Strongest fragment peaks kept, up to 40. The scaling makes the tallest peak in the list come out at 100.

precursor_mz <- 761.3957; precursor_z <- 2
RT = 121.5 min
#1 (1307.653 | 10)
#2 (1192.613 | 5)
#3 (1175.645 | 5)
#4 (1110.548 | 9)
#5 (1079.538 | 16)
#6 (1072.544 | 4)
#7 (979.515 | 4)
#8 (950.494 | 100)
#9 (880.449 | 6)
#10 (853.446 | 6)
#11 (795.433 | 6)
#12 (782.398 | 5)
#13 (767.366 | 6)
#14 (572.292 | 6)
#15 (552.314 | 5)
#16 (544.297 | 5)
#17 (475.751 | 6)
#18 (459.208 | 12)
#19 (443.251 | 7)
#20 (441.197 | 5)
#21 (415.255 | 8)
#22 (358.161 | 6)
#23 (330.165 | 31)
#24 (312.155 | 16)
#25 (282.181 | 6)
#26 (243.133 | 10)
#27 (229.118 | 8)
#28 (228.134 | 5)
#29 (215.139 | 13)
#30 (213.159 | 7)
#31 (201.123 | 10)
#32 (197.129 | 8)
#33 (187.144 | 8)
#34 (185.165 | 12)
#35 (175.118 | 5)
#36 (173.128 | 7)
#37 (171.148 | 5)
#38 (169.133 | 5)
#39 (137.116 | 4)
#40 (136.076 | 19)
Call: LTDLEPATEYTLR
Confidence: 99%
Modifications: none
Calculated monoisotopic mass: 1520.7722 Da
Mass error: +3.0 ppm
Matched intensity: 77%
Bond coverage: 8 of 12
Species: Homo sapiens
Interpreted peaks: Y immonium (136.076); y1+ (175.118); a2+ (187.144); b2-H2O+ (197.129); int(DL-CO) (201.123); b2+ (215.139); int(DL) (229.118); int(LE) (243.133); b3-H2O+ (312.155); b3+ (330.165); int(DLE) (358.161); a4+ (415.255); b4+ (443.251); int(TDLE) (459.208); y8++ (475.751); a5+ (544.297); y4+ (552.314); b5+ (572.292); y6+ (782.398); y7+ (853.446); y8+ (950.494); y9+ (1079.538); y10+ (1192.613); y11+ (1307.653)

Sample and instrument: Origin (species): Homo sapiens. Fragmentation technique: HCD.